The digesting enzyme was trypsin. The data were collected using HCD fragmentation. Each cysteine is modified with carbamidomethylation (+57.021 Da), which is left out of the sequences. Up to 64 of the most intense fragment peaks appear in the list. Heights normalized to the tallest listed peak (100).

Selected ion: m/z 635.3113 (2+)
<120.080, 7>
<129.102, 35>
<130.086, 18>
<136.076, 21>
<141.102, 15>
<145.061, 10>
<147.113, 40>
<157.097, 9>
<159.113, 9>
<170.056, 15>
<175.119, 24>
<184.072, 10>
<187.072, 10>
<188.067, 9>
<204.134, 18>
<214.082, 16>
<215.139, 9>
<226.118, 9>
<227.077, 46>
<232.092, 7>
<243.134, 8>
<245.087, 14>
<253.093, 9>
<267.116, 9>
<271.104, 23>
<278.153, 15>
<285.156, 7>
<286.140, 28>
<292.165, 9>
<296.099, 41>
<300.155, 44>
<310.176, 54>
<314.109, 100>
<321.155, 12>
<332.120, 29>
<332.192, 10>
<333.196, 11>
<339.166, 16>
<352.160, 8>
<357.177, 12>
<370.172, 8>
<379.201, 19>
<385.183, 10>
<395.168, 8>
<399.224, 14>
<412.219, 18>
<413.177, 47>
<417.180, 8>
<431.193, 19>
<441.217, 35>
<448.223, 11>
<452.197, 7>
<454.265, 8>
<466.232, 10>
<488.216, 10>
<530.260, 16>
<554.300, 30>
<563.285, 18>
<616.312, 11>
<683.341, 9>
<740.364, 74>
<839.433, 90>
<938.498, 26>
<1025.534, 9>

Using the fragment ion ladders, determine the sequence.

Since the precursor at m/z 635.3113 has charge 2+, its neutral mass is 1268.608 Da.

y series, reading in from the C-terminus, initial value water plus a proton (19.018):
y1 147.113: +128.095 = K
y2 310.176: +163.063 = Y
y3 441.217: +131.041 = M
y4 554.300: +113.083 = L/I
y5 683.341: +129.041 = E
y6 740.364: +57.023 = G
y7 839.433: +99.069 = V
y8 938.498: +99.065 = V
y9 1025.534: +87.036 = S
MH+ - last y ion: 244.08 = possibly D + E, or M(+15.99) + P (order not shown)

b series, read from the N-terminus, beginning at a proton (1.007):
b? 188.067: +187.060 = a gap (residues unknown)
b? 245.087: +57.020 = G
b? 332.120: +87.033 = S
b? 431.193: +99.073 = V
b? 530.260: +99.067 = V

Partial sequence: [187.060 Da]GSVVGELMYK. L stands for leucine or isoleucine, which have the same mass.

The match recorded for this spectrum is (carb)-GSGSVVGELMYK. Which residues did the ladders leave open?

(carb)-GS weighs 187.059, for the gap of 187.060.
The whole peptide comes to 1268.607 Da, against 1268.608 measured.

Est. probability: 99%
Peak identities:
147.113 y1
310.176 y2
441.217 y3
554.300 y4
683.341 y5
740.364 y6
839.433 y7
938.498 y8
1025.534 y9
188.067 b2
245.087 b3
332.120 b4
431.193 b5
530.260 b6
129.102 y1-H2O
130.086 y1-NH3
292.165 y2-H2O
170.056 b2-H2O
227.077 b3-H2O
314.109 b4-H2O
413.177 b5-H2O
145.061 internal-SG
157.097 internal-VG
187.072 internal-GE
214.082 internal-SGS-H2O
215.139 internal-EL-CO
232.092 internal-SGS
243.134 internal-EL
286.140 internal-VGE
300.155 internal-GEL
399.224 internal-VGEL
136.076 imm Y